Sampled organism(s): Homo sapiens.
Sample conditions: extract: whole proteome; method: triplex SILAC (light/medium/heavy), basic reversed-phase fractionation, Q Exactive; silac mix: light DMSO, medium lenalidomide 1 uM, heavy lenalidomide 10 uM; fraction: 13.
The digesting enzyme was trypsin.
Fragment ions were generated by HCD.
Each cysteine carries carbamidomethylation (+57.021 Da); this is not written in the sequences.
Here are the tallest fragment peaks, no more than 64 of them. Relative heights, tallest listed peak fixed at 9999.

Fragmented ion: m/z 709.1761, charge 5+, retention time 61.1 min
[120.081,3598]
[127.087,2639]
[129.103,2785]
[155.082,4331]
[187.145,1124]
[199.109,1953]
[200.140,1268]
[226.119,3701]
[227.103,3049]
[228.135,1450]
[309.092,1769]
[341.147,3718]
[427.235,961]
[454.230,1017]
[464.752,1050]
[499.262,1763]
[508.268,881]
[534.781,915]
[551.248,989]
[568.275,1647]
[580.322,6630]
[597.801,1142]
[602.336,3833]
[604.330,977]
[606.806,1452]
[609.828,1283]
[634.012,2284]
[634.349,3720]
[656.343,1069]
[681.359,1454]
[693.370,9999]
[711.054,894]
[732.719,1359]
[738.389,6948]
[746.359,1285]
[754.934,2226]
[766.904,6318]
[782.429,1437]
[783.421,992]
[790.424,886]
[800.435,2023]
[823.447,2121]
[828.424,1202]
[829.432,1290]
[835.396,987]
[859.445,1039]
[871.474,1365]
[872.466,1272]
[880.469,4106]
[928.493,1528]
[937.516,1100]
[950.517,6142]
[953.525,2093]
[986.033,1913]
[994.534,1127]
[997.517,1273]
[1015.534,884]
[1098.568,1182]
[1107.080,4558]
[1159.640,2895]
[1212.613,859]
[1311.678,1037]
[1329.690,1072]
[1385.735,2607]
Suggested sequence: KVVGSMPTAGSAGSVPENLNLFPEPGSKSEEIGKK
Assignment confidence: 0.90
Alternatives: none in contention
Mods: none
Chemical formula: C154H253N41O52S
Calculated monoisotopic mass: 3540.8134 Da
Mass error: +8.7 ppm
Cleavages seen: 11 of 34
From protein: Stromal membrane-associated protein 2 (SMAP2, Q8WU79)
Protein positions: 227-261
Precursor neutral mass: 3540.844 Da
Order not shown by the fragments: K1-M6, P7-T8, A12-V15, P16-L19, P23-E24, P25-K35
Peaks accounted for: y11 (1159.640) | y11++ (580.322) | y13 (1385.735) | y13++ (693.370) | y14++ (766.904) | y15++ (823.447) | y16++ (880.469) | y20++ (1107.080) | y20+++ (738.389) | b6 (602.336) | b8 (800.435) | b9 (871.474) | b10 (928.493) | b10++ (464.752) | b11 (1015.534) | b11++ (508.268) | b15 (1329.690) | y1-H2O (129.103) | y20-NH3++ (1098.568) | b8-H2O (782.429) | b9-H2O++ (427.235) | b11-H2O (997.517) | b11-H2O++ (499.262) | b12-H2O++ (534.781) | b14-H2O (1212.613) | b14-H2O++ (606.806) | b15-H2O (1311.678) | b15-H2O++ (656.343) | internal PT (199.109) | internal NL-CO (200.140) | internal PE (227.103) | internal NL (228.135) | internal PEN (341.147) | internal PENL (454.230) | internal PENLN (568.275) | internal PENLNL (681.359) | immonium F (120.081)
Further peaks fit a co-eluting peptide: GPAPLQQHPQVLLWEQQR [z=3] - b2 (155.082) | b3 (226.119) | y5 (746.359) | b8 (829.432) | y6 (859.445)